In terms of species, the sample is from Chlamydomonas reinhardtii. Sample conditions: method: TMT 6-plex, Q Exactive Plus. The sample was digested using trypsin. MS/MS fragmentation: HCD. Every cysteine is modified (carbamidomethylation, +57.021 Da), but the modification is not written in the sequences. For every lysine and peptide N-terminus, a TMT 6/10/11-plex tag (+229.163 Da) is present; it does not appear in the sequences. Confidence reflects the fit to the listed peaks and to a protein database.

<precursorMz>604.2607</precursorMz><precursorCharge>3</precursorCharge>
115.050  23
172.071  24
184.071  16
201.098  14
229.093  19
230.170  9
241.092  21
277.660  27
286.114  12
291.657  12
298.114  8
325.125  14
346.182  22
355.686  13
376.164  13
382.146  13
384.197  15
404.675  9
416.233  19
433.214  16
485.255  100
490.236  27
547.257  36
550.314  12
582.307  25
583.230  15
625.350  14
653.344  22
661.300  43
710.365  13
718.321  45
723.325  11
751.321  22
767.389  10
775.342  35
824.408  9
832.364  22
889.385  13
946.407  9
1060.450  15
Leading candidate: ADS[Phospho]PAGGGGGGGGGGGSGGGR, 0.99
Mods: phosphorylation on S3
Monoisotopic mass: 1809.7594 Da
Mass error: +0.5 ppm
Intensity explained: 74%
Backbone bonds with an ion: 13 of 20
From protein: Kinesin motor domain-containing protein (CHLRE_19g750197v5, A0A2K3CNE1)
Location: 791-811
Organism: Chlamydomonas reinhardtii
Measured neutral mass: 1809.760 Da
Stretches of unproven order: A1-D2, P4-A5, G18-R21
Peak assignments: 346.182 = y4 | 433.214 = y5 | 490.236 = y6 | 547.257 = y7 | 661.300 = y9 | 718.321 = y10 | 775.342 = y11 | 832.364 = y12 | 889.385 = y13 | 946.407 = y14 | 1060.450 = y16 | 416.233 = b2 | 583.230 = b3 | 751.321 = b5 | 485.255 = b3-H3PO4 | 582.307 = b4-H3PO4 | 653.344 = b5-H3PO4 | 710.365 = b6-H3PO4 | 767.389 = b7-H3PO4 | 824.408 = b8-H3PO4 | 723.325 = a5 | 115.050 = internal GG | 172.071 = internal GGG | 229.093 = internal GGGG | 230.170 = tag ion